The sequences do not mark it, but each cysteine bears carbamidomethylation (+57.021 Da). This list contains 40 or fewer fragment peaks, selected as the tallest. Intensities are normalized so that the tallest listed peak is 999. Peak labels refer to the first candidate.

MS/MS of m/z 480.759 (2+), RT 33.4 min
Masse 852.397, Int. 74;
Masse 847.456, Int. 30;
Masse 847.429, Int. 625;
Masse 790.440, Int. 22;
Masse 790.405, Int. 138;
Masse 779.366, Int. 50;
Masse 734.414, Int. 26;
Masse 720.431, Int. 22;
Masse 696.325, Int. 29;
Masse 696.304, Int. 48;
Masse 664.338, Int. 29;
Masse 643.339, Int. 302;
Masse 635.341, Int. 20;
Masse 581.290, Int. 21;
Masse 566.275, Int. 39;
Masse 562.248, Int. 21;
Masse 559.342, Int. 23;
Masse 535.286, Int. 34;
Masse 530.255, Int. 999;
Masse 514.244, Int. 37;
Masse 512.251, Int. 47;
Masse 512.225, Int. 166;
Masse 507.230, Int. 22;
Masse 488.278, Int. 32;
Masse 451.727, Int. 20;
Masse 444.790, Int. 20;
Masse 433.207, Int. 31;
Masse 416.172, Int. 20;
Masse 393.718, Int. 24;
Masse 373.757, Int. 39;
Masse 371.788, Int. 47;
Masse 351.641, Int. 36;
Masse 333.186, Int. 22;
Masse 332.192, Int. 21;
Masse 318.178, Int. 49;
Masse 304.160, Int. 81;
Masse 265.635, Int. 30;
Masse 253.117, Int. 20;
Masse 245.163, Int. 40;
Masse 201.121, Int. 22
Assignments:
* 304.160 = y2 +ER
* 433.207 = y3 +E
* 530.255 = y4 +P
* 265.635 = y4 2+
* 643.339 = y5 +L
* 790.405 = y6 +F
* 847.429 = y7 +G
* 318.178 = b3 +IGF
* 416.172 = y3-NH3
* 512.251 = y4-H2O
Peptide candidates:
1. IGFLPEER, 99%
Modifications: none
Calculated mass: 959.5076 Da
Matched intensity: 69%
Cleavages seen: 6 of 7
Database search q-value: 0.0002
Protein: ABC transporter ATP-binding protein (CCNA_03408, A0A0H3CC83)
Measured neutral mass: 959.503 Da
Stretches of unproven order: E7-R8

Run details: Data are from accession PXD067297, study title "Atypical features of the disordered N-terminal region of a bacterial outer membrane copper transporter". Sample organism: Caulobacter vibrioides NA1000. The sample: strain: NA1000; medium: PYE. Digestion enzyme: trypsin. Recorded on timsTOF Pro.